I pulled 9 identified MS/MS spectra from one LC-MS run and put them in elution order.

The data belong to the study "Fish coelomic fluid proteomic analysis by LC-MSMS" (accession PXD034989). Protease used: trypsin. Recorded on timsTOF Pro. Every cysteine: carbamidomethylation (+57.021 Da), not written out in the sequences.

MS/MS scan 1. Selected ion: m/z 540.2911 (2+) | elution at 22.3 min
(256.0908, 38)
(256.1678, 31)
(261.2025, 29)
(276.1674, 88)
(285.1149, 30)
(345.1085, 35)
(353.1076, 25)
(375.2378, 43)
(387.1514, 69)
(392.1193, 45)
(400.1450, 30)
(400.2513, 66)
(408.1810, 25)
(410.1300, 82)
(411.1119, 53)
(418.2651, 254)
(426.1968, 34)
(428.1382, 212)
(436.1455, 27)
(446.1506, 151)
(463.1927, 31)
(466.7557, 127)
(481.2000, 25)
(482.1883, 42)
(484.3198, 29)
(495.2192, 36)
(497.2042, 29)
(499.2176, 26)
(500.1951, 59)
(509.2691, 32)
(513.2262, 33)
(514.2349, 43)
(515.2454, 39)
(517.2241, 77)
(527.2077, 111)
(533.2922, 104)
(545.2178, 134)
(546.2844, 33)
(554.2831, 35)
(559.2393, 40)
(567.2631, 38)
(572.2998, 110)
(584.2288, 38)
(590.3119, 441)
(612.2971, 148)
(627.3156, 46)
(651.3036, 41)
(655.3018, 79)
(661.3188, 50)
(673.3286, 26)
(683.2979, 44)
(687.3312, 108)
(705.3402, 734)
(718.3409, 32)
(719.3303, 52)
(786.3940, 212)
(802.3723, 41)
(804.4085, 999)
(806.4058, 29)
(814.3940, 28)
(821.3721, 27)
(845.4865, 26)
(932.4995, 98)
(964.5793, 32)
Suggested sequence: FKVDGDGTLK - 0.99
Monoisotopic mass: 1078.5659 Da | Intensity explained: 60% | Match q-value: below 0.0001 | Precursor neutral mass: 1078.568 Da | Residues whose order the peaks leave open: T8-K10
Interpreted peaks:
(256.0908, 38) n/a
(256.1678, 31) n/a
(261.2025, 29) n/a
(276.1674, 88) b2
(285.1149, 30) n/a
(345.1085, 35) n/a
(353.1076, 25) n/a
(375.2378, 43) b3
(387.1514, 69) internal VDGD
(392.1193, 45) n/a
(400.1450, 30) n/a
(400.2513, 66) y4-H2O
(408.1810, 25) n/a
(410.1300, 82) n/a
(411.1119, 53) n/a
(418.2651, 254) y4
(426.1968, 34) n/a
(428.1382, 212) n/a
(436.1455, 27) n/a
(446.1506, 151) n/a
(463.1927, 31) n/a
(466.7557, 127) y9^2+
(481.2000, 25) n/a
(482.1883, 42) n/a
(484.3198, 29) n/a
(495.2192, 36) n/a
(497.2042, 29) n/a
(499.2176, 26) n/a
(500.1951, 59) n/a
(509.2691, 32) n/a
(513.2262, 33) n/a
(514.2349, 43) n/a
(515.2454, 39) n/a
(517.2241, 77) n/a
(527.2077, 111) n/a
(533.2922, 104) y5
(545.2178, 134) n/a
(546.2844, 33) n/a
(554.2831, 35) n/a
(559.2393, 40) n/a
(567.2631, 38) n/a
(572.2998, 110) y6-H2O
(584.2288, 38) n/a
(590.3119, 441) y6
(612.2971, 148) n/a
(627.3156, 46) n/a
(651.3036, 41) n/a
(655.3018, 79) n/a
(661.3188, 50) n/a
(673.3286, 26) n/a
(683.2979, 44) n/a
(687.3312, 108) y7-H2O
(705.3402, 734) y7
(718.3409, 32) n/a
(719.3303, 52) b7
(786.3940, 212) y8-H2O
(802.3723, 41) b8-H2O
(804.4085, 999) y8
(806.4058, 29) n/a
(814.3940, 28) n/a
(821.3721, 27) n/a
(845.4865, 26) n/a
(932.4995, 98) y9
(964.5793, 32) n/a

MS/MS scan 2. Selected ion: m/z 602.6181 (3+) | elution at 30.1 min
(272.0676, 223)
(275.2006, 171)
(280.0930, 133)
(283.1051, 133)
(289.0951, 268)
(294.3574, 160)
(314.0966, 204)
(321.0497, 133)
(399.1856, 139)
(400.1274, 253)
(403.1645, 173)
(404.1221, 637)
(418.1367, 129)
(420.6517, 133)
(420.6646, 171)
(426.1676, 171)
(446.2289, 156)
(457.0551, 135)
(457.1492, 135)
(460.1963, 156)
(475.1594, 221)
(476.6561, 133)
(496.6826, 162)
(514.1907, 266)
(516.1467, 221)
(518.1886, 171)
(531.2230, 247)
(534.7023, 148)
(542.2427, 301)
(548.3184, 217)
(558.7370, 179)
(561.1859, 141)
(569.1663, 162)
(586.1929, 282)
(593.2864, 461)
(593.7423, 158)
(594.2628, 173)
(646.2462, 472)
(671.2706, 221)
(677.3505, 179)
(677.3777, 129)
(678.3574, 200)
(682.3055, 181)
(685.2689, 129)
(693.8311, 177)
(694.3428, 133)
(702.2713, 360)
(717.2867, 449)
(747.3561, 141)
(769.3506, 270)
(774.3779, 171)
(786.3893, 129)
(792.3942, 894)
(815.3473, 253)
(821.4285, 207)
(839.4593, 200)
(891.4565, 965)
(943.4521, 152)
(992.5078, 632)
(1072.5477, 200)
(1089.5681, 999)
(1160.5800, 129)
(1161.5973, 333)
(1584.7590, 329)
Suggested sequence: IECQDAPTVDECIKK - 0.99
Monoisotopic mass: 1804.8335 Da | Intensity explained: 52% | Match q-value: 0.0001 | Precursor neutral mass: 1804.832 Da | Residues whose order the peaks leave open: I1-C3, C12-K15
Interpreted peaks:
(272.0676, 223) n/a
(275.2006, 171) n/a
(280.0930, 133) n/a
(283.1051, 133) n/a
(289.0951, 268) n/a
(294.3574, 160) n/a
(314.0966, 204) n/a
(321.0497, 133) n/a
(399.1856, 139) n/a
(400.1274, 253) internal ECQ-H2O
(403.1645, 173) b3
(404.1221, 637) internal CQD
(418.1367, 129) internal ECQ
(420.6517, 133) n/a
(420.6646, 171) n/a
(426.1676, 171) n/a
(446.2289, 156) y7^2+
(457.0551, 135) n/a
(457.1492, 135) n/a
(460.1963, 156) n/a
(475.1594, 221) internal CQDA
(476.6561, 133) n/a
(496.6826, 162) n/a
(514.1907, 266) b4-NH3
(516.1467, 221) n/a
(518.1886, 171) internal DECI
(531.2230, 247) b4
(534.7023, 148) n/a
(542.2427, 301) internal PTVDE
(548.3184, 217) y4
(558.7370, 179) n/a
(561.1859, 141) n/a
(569.1663, 162) n/a
(586.1929, 282) n/a
(593.2864, 461) n/a
(593.7423, 158) n/a
(594.2628, 173) n/a
(646.2462, 472) b5
(671.2706, 221) n/a
(677.3505, 179) n/a
(677.3777, 129) y5
(678.3574, 200) n/a
(682.3055, 181) n/a
(685.2689, 129) n/a
(693.8311, 177) y12-NH3^2+
(694.3428, 133) n/a
(702.2713, 360) internal PTVDEC
(717.2867, 449) b6
(747.3561, 141) n/a
(769.3506, 270) n/a
(774.3779, 171) y6-H2O
(786.3893, 129) n/a
(792.3942, 894) y6
(815.3473, 253) n/a
(821.4285, 207) n/a
(839.4593, 200) n/a
(891.4565, 965) y7
(943.4521, 152) n/a
(992.5078, 632) y8
(1072.5477, 200) y9-NH3
(1089.5681, 999) y9
(1160.5800, 129) y10
(1161.5973, 333) n/a
(1584.7590, 329) n/a

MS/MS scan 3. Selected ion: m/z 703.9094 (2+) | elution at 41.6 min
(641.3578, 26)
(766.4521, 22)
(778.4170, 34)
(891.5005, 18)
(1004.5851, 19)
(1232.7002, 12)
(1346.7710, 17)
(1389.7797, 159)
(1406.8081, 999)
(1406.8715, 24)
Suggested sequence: RIEEIHLLVER - 0.90
Monoisotopic mass: 1405.8041 Da | Intensity explained: 85% | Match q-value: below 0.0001 | Precursor neutral mass: 1405.804 Da | Residues whose order the peaks leave open: R1-I5, V9-E10
Interpreted peaks:
(641.3578, 26) b5
(766.4521, 22) y6
(778.4170, 34) b6
(891.5005, 18) b7
(1004.5851, 19) b8
(1232.7002, 12) b10
(1346.7710, 17) n/a
(1389.7797, 159) n/a
(1406.8081, 999) precursor
(1406.8715, 24) n/a

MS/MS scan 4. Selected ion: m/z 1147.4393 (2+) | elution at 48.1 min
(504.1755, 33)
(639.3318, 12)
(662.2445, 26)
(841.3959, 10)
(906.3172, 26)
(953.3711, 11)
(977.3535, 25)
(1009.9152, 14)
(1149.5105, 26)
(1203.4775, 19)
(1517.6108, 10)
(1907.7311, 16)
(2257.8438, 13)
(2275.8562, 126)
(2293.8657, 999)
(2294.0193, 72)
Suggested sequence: DCLDGTDEANCDSDSTDYLK - 0.90
Monoisotopic mass: 2292.8635 Da | Intensity explained: 82% | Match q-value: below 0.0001 | Precursor neutral mass: 2292.864 Da | Residues whose order the peaks leave open: D1-C2, G5-T6, C11-S13, D14-S15, T16-K20
Interpreted peaks:
(504.1755, 33) b4
(639.3318, 12) y5
(662.2445, 26) b6
(841.3959, 10) y7
(906.3172, 26) b8
(953.3711, 11) y17^2+
(977.3535, 25) b9
(1009.9152, 14) y18^2+
(1149.5105, 26) n/a
(1203.4775, 19) y10
(1517.6108, 10) y13
(1907.7311, 16) n/a
(2257.8438, 13) n/a
(2275.8562, 126) n/a
(2293.8657, 999) precursor
(2294.0193, 72) n/a

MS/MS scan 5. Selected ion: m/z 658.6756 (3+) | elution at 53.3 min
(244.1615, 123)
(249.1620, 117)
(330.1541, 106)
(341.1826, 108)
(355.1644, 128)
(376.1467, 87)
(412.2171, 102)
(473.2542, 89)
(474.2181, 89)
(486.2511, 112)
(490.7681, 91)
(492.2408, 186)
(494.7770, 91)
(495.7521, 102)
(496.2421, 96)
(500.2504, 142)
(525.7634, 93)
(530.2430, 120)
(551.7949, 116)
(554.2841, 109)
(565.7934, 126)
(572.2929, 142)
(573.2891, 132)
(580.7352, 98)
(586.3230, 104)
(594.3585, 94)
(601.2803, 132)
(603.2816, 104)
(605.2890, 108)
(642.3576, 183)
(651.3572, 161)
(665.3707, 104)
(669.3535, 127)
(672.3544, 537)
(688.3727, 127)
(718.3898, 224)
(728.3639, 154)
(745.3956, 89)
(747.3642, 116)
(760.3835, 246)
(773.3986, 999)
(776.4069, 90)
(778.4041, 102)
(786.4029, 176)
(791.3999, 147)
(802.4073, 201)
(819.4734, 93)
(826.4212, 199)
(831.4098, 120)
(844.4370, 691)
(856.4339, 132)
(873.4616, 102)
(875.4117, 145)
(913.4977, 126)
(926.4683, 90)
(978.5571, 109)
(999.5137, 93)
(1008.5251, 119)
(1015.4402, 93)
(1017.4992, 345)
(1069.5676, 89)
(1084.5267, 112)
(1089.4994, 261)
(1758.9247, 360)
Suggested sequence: NTGIQKPDYLATVDVDPK - 0.90
Monoisotopic mass: 1973.0106 Da | Intensity explained: 42% | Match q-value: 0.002 | Precursor neutral mass: 1973.005 Da | Residues whose order the peaks leave open: N1-T2, G3-K6, P7-Y9, D14-D16, P17-K18
Interpreted peaks:
(244.1615, 123) y2
(249.1620, 117) n/a
(330.1541, 106) n/a
(341.1826, 108) y3-H2O
(355.1644, 128) n/a
(376.1467, 87) internal PDY
(412.2171, 102) n/a
(473.2542, 89) n/a
(474.2181, 89) n/a
(486.2511, 112) n/a
(490.7681, 91) n/a
(492.2408, 186) n/a
(494.7770, 91) n/a
(495.7521, 102) n/a
(496.2421, 96) n/a
(500.2504, 142) b9-H2O^2+
(525.7634, 93) n/a
(530.2430, 120) n/a
(551.7949, 116) y10-H2O^2+
(554.2841, 109) n/a
(565.7934, 126) b10^2+
(572.2929, 142) n/a
(573.2891, 132) y5
(580.7352, 98) n/a
(586.3230, 104) n/a
(594.3585, 94) n/a
(601.2803, 132) n/a
(603.2816, 104) n/a
(605.2890, 108) n/a
(642.3576, 183) b6
(651.3572, 161) n/a
(665.3707, 104) n/a
(669.3535, 127) n/a
(672.3544, 537) y6
(688.3727, 127) n/a
(718.3898, 224) n/a
(728.3639, 154) n/a
(745.3956, 89) n/a
(747.3642, 116) n/a
(760.3835, 246) n/a
(773.3986, 999) y7
(776.4069, 90) n/a
(778.4041, 102) n/a
(786.4029, 176) y14-NH3^2+
(791.3999, 147) n/a
(802.4073, 201) n/a
(819.4734, 93) n/a
(826.4212, 199) y8-H2O
(831.4098, 120) n/a
(844.4370, 691) y8
(856.4339, 132) n/a
(873.4616, 102) n/a
(875.4117, 145) n/a
(913.4977, 126) n/a
(926.4683, 90) n/a
(978.5571, 109) n/a
(999.5137, 93) n/a
(1008.5251, 119) n/a
(1015.4402, 93) n/a
(1017.4992, 345) b9
(1069.5676, 89) n/a
(1084.5267, 112) n/a
(1089.4994, 261) n/a
(1758.9247, 360) y16

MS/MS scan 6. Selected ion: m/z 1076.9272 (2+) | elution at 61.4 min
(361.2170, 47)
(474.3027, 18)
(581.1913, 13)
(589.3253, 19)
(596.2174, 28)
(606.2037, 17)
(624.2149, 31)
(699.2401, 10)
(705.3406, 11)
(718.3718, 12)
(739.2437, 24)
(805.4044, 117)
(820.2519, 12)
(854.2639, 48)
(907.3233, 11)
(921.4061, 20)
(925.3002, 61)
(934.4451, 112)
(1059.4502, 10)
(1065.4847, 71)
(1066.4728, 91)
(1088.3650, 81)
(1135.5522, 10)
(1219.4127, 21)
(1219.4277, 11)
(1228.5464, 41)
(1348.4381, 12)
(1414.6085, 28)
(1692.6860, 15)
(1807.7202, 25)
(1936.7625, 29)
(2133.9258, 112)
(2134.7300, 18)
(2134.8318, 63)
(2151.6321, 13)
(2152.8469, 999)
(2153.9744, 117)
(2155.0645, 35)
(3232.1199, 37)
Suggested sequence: SEEDYDDAYMESEDIVSR - 0.99
Monoisotopic mass: 2151.8426 Da | Intensity explained: 76% | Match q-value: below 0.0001 | Precursor neutral mass: 2151.840 Da | Residues whose order the peaks leave open: S1-E2, V16-R18
Interpreted peaks:
(361.2170, 47) y3
(474.3027, 18) y4
(581.1913, 13) n/a
(589.3253, 19) y5
(596.2174, 28) a5
(606.2037, 17) b5-H2O
(624.2149, 31) b5
(699.2401, 10) n/a
(705.3406, 11) n/a
(718.3718, 12) y6
(739.2437, 24) b6
(805.4044, 117) y7
(820.2519, 12) n/a
(854.2639, 48) b7
(907.3233, 11) n/a
(921.4061, 20) n/a
(925.3002, 61) b8
(934.4451, 112) y8
(1059.4502, 10) n/a
(1065.4847, 71) y9
(1066.4728, 91) n/a
(1088.3650, 81) b9
(1135.5522, 10) n/a
(1219.4127, 21) b10
(1219.4277, 11) n/a
(1228.5464, 41) y10
(1348.4381, 12) b11
(1414.6085, 28) y12
(1692.6860, 15) y14
(1807.7202, 25) y15
(1936.7625, 29) y16
(2133.9258, 112) n/a
(2134.7300, 18) n/a
(2134.8318, 63) n/a
(2151.6321, 13) n/a
(2152.8469, 999) precursor
(2153.9744, 117) n/a
(2155.0645, 35) n/a
(3232.1199, 37) n/a

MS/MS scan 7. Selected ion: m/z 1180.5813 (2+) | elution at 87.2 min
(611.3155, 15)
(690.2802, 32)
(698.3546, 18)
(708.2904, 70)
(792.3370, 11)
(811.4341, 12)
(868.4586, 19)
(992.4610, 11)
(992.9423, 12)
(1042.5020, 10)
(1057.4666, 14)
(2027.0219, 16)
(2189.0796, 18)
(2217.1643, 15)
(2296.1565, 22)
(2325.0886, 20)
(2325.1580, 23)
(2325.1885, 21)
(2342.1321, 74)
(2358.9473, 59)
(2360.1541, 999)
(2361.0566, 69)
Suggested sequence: GGGYGSTQPTM[Oxidation]VVLQGLSGYLMK - 0.90
Monoisotopic mass: 2359.1552 Da | Intensity explained: 76% | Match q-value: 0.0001 | Precursor neutral mass: 2359.148 Da | Residues whose order the peaks leave open: Y4-Q8, P9-Q15, G19-K23
Interpreted peaks:
(611.3155, 15) y5
(690.2802, 32) b8-H2O
(698.3546, 18) y6
(708.2904, 70) b8
(792.3370, 11) n/a
(811.4341, 12) y7
(868.4586, 19) y8
(992.4610, 11) n/a
(992.9423, 12) n/a
(1042.5020, 10) n/a
(1057.4666, 14) n/a
(2027.0219, 16) n/a
(2189.0796, 18) y20
(2217.1643, 15) n/a
(2296.1565, 22) n/a
(2325.0886, 20) n/a
(2325.1580, 23) n/a
(2325.1885, 21) n/a
(2342.1321, 74) n/a
(2358.9473, 59) n/a
(2360.1541, 999) precursor
(2361.0566, 69) n/a

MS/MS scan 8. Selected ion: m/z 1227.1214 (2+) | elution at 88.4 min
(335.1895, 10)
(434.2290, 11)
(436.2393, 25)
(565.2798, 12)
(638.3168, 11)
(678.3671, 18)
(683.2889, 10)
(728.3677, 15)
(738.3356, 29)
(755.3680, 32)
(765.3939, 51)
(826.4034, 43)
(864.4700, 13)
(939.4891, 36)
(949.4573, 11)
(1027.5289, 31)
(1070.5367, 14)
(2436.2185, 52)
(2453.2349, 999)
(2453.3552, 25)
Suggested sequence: GNIDQNLALEGLTSYVSLETSTK - 0.90
Monoisotopic mass: 2452.2333 Da | Intensity explained: 90% | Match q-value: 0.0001 | Precursor neutral mass: 2452.228 Da | Residues whose order the peaks leave open: G1-L7, E10-S14, S21-K23
Interpreted peaks:
(335.1895, 10) y3
(434.2290, 11) n/a
(436.2393, 25) y4
(565.2798, 12) y5
(638.3168, 11) n/a
(678.3671, 18) y6
(683.2889, 10) n/a
(728.3677, 15) n/a
(738.3356, 29) b7-NH3
(755.3680, 32) b7
(765.3939, 51) y7
(826.4034, 43) b8
(864.4700, 13) y8
(939.4891, 36) b9
(949.4573, 11) n/a
(1027.5289, 31) y9
(1070.5367, 14) n/a
(2436.2185, 52) n/a
(2453.2349, 999) precursor
(2453.3552, 25) n/a

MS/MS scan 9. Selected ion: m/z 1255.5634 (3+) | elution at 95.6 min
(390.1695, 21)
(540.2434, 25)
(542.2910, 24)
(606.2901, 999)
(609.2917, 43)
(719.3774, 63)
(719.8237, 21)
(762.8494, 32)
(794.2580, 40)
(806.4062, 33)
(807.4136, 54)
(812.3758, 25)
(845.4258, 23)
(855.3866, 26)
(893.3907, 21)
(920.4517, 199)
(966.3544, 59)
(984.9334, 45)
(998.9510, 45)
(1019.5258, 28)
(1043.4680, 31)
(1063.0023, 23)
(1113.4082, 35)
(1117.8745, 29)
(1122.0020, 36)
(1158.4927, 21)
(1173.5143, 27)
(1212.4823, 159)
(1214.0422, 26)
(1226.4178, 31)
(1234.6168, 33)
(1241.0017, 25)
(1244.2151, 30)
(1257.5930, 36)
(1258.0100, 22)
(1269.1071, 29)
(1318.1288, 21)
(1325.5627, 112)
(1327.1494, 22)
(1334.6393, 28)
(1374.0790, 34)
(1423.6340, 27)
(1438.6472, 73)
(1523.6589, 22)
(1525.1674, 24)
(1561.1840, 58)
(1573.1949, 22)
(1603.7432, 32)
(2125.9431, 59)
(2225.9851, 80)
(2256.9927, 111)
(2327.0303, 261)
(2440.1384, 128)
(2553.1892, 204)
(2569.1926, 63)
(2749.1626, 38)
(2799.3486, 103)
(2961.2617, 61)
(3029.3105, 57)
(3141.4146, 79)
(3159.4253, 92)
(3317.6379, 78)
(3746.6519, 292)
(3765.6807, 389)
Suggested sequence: GSDNDASM[Oxidation]TAFVLIAMQEASSVCEQSVNSLPGSM[Oxidation]AK - 0.90
Monoisotopic mass: 3763.6685 Da | Intensity explained: 60% | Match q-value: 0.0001 | Precursor neutral mass: 3763.668 Da | Residues whose order the peaks leave open: G1-M8, T9-A10, A15-Q17, E18-S20, S21-V22, C23-E24, Q25-S26, P31-K36
Interpreted peaks:
(390.1695, 21) n/a
(540.2434, 25) n/a
(542.2910, 24) y6-CH4SO
(606.2901, 999) y6
(609.2917, 43) y12-NH3^2+
(719.3774, 63) y7
(719.8237, 21) n/a
(762.8494, 32) n/a
(794.2580, 40) b8
(806.4062, 33) y8
(807.4136, 54) n/a
(812.3758, 25) n/a
(845.4258, 23) n/a
(855.3866, 26) y16^2+
(893.3907, 21) n/a
(920.4517, 199) y9
(966.3544, 59) b10
(984.9334, 45) n/a
(998.9510, 45) y19^2+
(1019.5258, 28) y10
(1043.4680, 31) n/a
(1063.0023, 23) n/a
(1113.4082, 35) b11
(1117.8745, 29) n/a
(1122.0020, 36) n/a
(1158.4927, 21) n/a
(1173.5143, 27) n/a
(1212.4823, 159) b12
(1214.0422, 26) n/a
(1226.4178, 31) n/a
(1234.6168, 33) y12
(1241.0017, 25) n/a
(1244.2151, 30) n/a
(1257.5930, 36) n/a
(1258.0100, 22) n/a
(1269.1071, 29) n/a
(1318.1288, 21) y25-NH3^2+
(1325.5627, 112) b13
(1327.1494, 22) n/a
(1334.6393, 28) n/a
(1374.0790, 34) n/a
(1423.6340, 27) n/a
(1438.6472, 73) b14
(1523.6589, 22) y14
(1525.1674, 24) n/a
(1561.1840, 58) n/a
(1573.1949, 22) n/a
(1603.7432, 32) n/a
(2125.9431, 59) b21-NH3
(2225.9851, 80) n/a
(2256.9927, 111) n/a
(2327.0303, 261) y22
(2440.1384, 128) y23
(2553.1892, 204) y24
(2569.1926, 63) n/a
(2749.1626, 38) n/a
(2799.3486, 103) y26
(2961.2617, 61) n/a
(3029.3105, 57) b29-NH3
(3141.4146, 79) b30-H2O
(3159.4253, 92) b30
(3317.6379, 78) n/a
(3746.6519, 292) n/a
(3765.6807, 389) n/a